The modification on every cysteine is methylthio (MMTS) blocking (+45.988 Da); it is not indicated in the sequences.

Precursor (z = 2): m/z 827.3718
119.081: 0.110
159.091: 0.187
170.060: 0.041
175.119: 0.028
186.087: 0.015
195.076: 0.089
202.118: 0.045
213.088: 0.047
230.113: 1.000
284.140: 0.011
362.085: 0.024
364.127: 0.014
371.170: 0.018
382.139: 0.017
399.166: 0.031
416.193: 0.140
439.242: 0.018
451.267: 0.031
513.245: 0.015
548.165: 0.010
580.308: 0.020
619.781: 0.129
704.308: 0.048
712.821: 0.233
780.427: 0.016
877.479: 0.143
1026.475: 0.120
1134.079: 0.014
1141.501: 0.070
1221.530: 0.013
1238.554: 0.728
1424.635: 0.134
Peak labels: immonium W at 159.091; y1 at 175.119; a2 at 202.118; b2-NH3 at 213.088; b2 at 230.113; internal WP at 284.140; internal PDC at 362.085; b3-NH3 at 399.166; b3 at 416.193; y7 2+ at 439.242; y3 at 451.267; b4 at 513.245; internal WPDC at 548.165; y4 at 580.308; y10 2+ at 619.781; y11-NH3 2+ at 704.308; y11 2+ at 712.821; y6 at 780.427; y7 at 877.479; y8 at 1026.475; y9 at 1141.501; y10-NH3 at 1221.530; y10 at 1238.554; y11 at 1424.635
Candidate sequences:
1. TQWPDCPSLEYIR (99%)
Monoisotopic mass: 1652.7327 Da
Mass error: -2.2 ppm
Share of listed intensity explained: 91%
Bond coverage: 9 of 12
From protein: Pept_C1 domain-containing protein (HPBE_LOCUS24091, A0A183GN22)
Position in protein: 103-115
Order taken from the database: T1-Q2, S8-L9, Y11-I12

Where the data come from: Species sampled: Heligmosomoides polygyrus bakeri. Experimental condition: material: excretory-secretory products; time: L4 stage (6 days post infection). enzyme=trypsin. The instrument used was LTQ Orbitrap Elite.